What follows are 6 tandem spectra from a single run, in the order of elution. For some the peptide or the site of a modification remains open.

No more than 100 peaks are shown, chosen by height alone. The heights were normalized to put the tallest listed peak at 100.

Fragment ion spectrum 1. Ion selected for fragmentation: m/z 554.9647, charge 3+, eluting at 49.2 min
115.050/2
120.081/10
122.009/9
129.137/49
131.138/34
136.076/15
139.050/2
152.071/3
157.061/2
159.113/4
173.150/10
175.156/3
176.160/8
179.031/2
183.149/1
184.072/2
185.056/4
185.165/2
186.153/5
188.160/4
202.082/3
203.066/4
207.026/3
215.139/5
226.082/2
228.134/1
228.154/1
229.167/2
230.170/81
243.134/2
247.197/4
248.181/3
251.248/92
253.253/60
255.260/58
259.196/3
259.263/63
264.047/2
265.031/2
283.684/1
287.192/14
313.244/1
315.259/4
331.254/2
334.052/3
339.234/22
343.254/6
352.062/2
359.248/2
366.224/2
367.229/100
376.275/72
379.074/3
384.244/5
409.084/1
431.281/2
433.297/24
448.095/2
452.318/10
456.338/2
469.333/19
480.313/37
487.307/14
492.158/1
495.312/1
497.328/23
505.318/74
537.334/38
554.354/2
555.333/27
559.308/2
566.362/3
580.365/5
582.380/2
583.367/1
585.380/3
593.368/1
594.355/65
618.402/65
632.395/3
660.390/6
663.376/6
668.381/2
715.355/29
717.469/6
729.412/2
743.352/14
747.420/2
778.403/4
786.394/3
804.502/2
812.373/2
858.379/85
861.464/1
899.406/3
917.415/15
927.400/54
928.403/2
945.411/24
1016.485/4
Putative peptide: [+229.1629]-HIGGC[+45.9877]DSVLEK[+229.1629] as its M+1 isotope (probable, 90%)
Protein: Glutaredoxin (KIW84_053388, A0A9D5AG68)
Measured neutral mass: 1661.872 Da (M+1 peak)
Assigned peaks: [(376.275, "y1"), (505.318, "y2"), (618.402, "y3"), (717.469, "y4"), (804.502, "y5"), (367.229, "b1"), (480.313, "b2"), (537.334, "b3"), (594.355, "b4"), (743.352, "b5"), (858.379, "b6"), (945.411, "b7"), (359.248, "y1-NH3"), (487.307, "y2-H2O"), (927.400, "b7-H2O"), (339.234, "a1"), (452.318, "a2"), (566.362, "a4"), (715.355, "a5"), (917.415, "a7"), (115.050, "int. GG"), (179.031, "int. GC[+45.9877]-CO"), (185.056, "int. DS-H2O"), (203.066, "int. DS"), (207.026, "int. GC[+45.9877]"), (215.139, "int. LE-CO"), (228.134, "int. IGG"), (243.134, "int. LE"), (264.047, "int. GGC[+45.9877]"), (265.031, "int. C[+45.9877]D"), (334.052, "int. C[+45.9877]DS-H2O"), (352.062, "int. C[+45.9877]DS"), (379.074, "int. GGC[+45.9877]D"), (409.084, "int. GC[+45.9877]DS"), (230.170, "intact tag"), (129.137, "reporter"), (131.138, "reporter"), (928.403, "b7-H2O+i")]

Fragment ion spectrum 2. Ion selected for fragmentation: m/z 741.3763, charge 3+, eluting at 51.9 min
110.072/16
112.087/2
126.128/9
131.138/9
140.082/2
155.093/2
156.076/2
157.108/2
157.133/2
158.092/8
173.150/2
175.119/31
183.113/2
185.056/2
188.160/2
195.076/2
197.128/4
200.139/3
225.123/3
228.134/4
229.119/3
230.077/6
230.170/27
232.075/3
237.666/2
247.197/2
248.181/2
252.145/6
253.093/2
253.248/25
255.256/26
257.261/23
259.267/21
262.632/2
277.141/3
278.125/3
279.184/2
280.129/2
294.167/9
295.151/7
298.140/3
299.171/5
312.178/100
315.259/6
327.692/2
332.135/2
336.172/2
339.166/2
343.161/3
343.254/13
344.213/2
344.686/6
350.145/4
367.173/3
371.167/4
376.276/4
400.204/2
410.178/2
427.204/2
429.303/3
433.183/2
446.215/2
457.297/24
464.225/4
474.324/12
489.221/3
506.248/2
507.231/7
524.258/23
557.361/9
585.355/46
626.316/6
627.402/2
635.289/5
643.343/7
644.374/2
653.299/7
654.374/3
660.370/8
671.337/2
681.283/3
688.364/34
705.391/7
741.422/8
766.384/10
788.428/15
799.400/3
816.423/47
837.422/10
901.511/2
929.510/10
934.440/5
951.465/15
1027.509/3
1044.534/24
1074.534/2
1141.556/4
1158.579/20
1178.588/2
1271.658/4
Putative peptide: [+229.1629]-LNQCQLDNINALEPDHR (probable, 90%)
Measured neutral mass: 2221.107 Da
Assigned peaks: [(175.119, "y1"), (312.178, "y2"), (427.204, "y3"), (524.258, "y4"), (262.632, "y4^2"), (653.299, "y5"), (766.384, "y6"), (837.422, "y7"), (951.465, "y8"), (1178.588, "y10"), (343.254, "b1"), (457.297, "b2"), (585.355, "b3"), (688.364, "b4"), (816.423, "b5"), (929.510, "b6"), (1044.534, "b7"), (1158.579, "b8"), (1271.658, "b9"), (157.108, "y1-H2O"), (158.092, "y1-NH3"), (294.167, "y2-H2O"), (295.151, "y2-NH3"), (410.178, "y3-NH3"), (506.248, "y4-H2O"), (507.231, "y4-NH3"), (635.289, "y5-H2O"), (934.440, "y8-NH3"), (671.337, "b4-NH3"), (799.400, "b5-NH3"), (1027.509, "b7-NH3"), (1141.556, "b8-NH3"), (315.259, "a1"), (429.303, "a2"), (557.361, "a3"), (660.370, "a4"), (788.428, "a5"), (901.511, "a6"), (200.139, "int. NI-CO"), (228.134, "int. NI"), (229.119, "int. LD"), (230.077, "int. DN"), (232.075, "int. QC"), (253.093, "int. DH"), (299.171, "int. INA"), (343.161, "int. LDN"), (350.145, "int. PDH"), (110.072, "imm. H"), (112.087, "imm. R-NH3"), (230.170, "intact tag"), (126.128, "reporter"), (131.138, "reporter")]

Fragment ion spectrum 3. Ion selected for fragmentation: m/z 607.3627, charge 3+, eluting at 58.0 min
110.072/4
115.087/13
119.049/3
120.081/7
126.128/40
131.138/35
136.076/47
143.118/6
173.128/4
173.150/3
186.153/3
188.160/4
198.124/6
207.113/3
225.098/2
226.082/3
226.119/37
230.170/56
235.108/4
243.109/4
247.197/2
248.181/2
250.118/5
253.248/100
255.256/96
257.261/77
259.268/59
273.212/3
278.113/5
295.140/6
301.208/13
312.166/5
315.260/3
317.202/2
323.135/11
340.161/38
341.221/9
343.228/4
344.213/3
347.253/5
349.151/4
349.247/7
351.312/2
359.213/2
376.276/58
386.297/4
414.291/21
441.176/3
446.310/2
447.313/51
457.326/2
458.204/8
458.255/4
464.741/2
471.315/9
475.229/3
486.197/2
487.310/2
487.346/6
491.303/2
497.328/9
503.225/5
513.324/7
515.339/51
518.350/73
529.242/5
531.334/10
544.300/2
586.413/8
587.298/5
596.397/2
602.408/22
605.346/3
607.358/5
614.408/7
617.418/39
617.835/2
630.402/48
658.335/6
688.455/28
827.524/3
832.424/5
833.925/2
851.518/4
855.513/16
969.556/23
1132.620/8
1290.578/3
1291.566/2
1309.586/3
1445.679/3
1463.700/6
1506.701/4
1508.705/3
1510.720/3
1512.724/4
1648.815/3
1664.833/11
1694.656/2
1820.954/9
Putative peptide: (+229.16)-ALTVP(+15.99)QNYAVAAK(+229.16) (possible, 55%); else another sequence or form (possible, 45%)
Measured neutral mass: 1819.066 Da
Assigned peaks: [(376.276, "y1"), (447.313, "y2"), (518.350, "y3"), (617.418, "y4"), (688.455, "y5"), (851.518, "y6"), (301.208, "b1"), (414.291, "b2"), (515.339, "b3"), (614.408, "b4"), (855.513, "b6"), (969.556, "b7"), (1132.620, "b8"), (497.328, "b3-H2O"), (596.397, "b4-H2O"), (273.212, "a1"), (386.297, "a2"), (487.346, "a3"), (586.413, "a4"), (827.524, "a6"), (607.358, "precursor^3"), (349.151, "int. NYA"), (136.076, "imm. Y"), (230.170, "intact tag"), (126.128, "reporter"), (131.138, "reporter")]

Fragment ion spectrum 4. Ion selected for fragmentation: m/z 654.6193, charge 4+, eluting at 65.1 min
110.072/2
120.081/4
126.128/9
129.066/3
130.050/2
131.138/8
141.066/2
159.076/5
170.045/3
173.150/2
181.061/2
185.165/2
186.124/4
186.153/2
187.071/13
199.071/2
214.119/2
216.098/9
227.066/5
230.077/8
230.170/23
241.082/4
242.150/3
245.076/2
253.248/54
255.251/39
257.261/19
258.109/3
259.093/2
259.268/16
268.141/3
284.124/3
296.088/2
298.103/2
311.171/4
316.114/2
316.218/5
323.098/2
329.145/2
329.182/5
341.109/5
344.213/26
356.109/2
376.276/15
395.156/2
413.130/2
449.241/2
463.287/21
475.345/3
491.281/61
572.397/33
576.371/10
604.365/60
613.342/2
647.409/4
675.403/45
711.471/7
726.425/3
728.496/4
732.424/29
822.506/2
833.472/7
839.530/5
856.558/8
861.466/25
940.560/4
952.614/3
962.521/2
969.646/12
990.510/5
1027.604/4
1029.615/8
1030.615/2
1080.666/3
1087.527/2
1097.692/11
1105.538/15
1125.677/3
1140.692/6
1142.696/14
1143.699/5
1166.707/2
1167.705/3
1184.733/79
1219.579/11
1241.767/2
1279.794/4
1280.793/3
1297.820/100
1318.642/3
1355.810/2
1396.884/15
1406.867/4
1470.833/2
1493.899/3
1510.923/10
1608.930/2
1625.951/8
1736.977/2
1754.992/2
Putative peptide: not identified
Measured neutral mass: 2614.448 Da

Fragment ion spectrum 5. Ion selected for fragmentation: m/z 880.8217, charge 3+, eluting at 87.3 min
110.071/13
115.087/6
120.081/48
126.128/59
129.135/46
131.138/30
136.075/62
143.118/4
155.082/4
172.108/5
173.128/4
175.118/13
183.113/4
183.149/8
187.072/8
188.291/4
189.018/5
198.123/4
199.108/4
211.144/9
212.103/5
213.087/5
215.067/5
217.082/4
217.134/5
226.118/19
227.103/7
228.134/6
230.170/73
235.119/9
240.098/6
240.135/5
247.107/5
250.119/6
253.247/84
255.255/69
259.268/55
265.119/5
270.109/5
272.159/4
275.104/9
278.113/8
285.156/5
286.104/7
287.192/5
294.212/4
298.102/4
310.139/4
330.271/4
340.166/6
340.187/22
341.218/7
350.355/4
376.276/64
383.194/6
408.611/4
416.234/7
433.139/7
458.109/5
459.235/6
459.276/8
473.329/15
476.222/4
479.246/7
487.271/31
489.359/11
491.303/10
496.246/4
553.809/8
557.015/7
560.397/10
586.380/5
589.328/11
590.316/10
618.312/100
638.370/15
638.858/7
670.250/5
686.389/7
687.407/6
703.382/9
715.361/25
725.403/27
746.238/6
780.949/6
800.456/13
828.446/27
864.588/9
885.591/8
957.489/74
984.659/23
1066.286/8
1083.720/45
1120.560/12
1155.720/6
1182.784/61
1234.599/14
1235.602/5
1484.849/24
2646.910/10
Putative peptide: (+229.16)-GEAMPLEYNLVGLNAISFDK(+229.16) as its M+1 isotope (likely, 80%); else (+229.16)-GEAMPLEYNLVGLN(+0.98)AISFDK(+229.16) (unlikely, 5%)
Measured neutral mass: 2639.443 Da (M+1 peak)
Assigned peaks, taking the likeliest candidate: [(376.276, "y1"), (491.303, "y2"), (638.370, "y3"), (725.403, "y4"), (287.192, "b1"), (416.234, "b2"), (487.271, "b3"), (618.312, "b4"), (715.361, "b5"), (828.446, "b6"), (957.489, "b7"), (1120.560, "b8"), (1234.599, "b9"), (459.276, "a3"), (590.316, "a4"), (800.456, "a6"), (272.159, "int. AIS"), (285.156, "int. GLN"), (340.187, "int. PLE"), (120.081, "imm. F"), (136.075, "imm. Y"), (230.170, "intact tag"), (126.128, "reporter"), (129.135, "reporter"), (131.138, "reporter"), (1235.602, "b9+i")]

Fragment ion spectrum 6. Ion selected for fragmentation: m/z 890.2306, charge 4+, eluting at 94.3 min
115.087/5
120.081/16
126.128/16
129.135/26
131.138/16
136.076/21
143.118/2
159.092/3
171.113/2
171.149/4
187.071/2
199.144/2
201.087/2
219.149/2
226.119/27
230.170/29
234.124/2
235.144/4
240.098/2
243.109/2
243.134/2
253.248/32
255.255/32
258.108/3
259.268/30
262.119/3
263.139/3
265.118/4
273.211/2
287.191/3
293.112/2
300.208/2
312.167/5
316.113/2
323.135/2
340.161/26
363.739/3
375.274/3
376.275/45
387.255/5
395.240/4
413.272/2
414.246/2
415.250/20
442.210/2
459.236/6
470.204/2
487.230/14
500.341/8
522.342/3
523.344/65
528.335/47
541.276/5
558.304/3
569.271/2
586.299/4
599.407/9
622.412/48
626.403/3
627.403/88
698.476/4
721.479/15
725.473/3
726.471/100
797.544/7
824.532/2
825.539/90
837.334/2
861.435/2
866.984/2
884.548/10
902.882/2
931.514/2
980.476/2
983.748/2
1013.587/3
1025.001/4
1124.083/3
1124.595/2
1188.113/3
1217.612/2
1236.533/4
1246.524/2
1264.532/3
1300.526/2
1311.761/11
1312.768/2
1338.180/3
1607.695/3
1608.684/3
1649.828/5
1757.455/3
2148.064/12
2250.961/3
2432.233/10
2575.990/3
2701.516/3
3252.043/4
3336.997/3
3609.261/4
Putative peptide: (+229.16)-GQLVVVPQNFVVAEQAGEEEGLEYVVFK(+229.16) with a sodium ion in place of a proton (+21.982 Da); the site is not settled (probable, 90%)
Measured neutral mass: 3556.893 Da
Assigned peaks: [(376.275, "y1"), (523.344, "y2"), (622.412, "y3"), (721.479, "y4"), (884.548, "y5"), (1013.587, "y6"), (1649.828, "y12"), (1025.001, "y16^2"), (2148.064, "y17"), (287.191, "b1"), (415.250, "b2"), (528.335, "b3"), (627.403, "b4"), (726.471, "b5"), (825.539, "b6"), (1311.761, "b10"), (2432.233, "b21"), (980.476, "y15-H2O^2"), (387.255, "a2"), (500.341, "a3"), (599.407, "a4"), (698.476, "a5"), (797.544, "a6"), (143.118, "int. VA-CO"), (171.113, "int. VA"), (171.149, "int. VV-CO"), (187.071, "int. EG"), (199.144, "int. VV"), (201.087, "int. AE"), (226.119, "int. PQ"), (234.124, "int. NF-CO"), (235.144, "int. YV-CO"), (240.098, "int. EQ-H2O"), (243.109, "int. QN"), (243.134, "int. LE"), (258.108, "int. EQ"), (262.119, "int. NF"), (263.139, "int. YV"), (265.118, "int. EY-CO"), (293.112, "int. EY"), (316.113, "int. EEG"), (340.161, "int. PQN"), (487.230, "int. PQNF"), (586.299, "int. PQNFV"), (120.081, "imm. F"), (136.076, "imm. Y"), (230.170, "intact tag"), (126.128, "reporter"), (129.135, "reporter"), (131.138, "reporter"), (1312.768, "b10+i")]

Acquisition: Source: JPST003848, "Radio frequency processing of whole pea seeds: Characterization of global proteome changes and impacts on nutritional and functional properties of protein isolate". Organism(s): Lathyrus oleraceus subsp. oleraceus. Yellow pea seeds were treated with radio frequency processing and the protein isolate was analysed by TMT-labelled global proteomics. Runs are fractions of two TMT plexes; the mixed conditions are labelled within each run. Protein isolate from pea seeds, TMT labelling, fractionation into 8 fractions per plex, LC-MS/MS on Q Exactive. The sample: material: seed protein isolate. Digestion enzyme: trypsin. MS instrument: Q Exactive.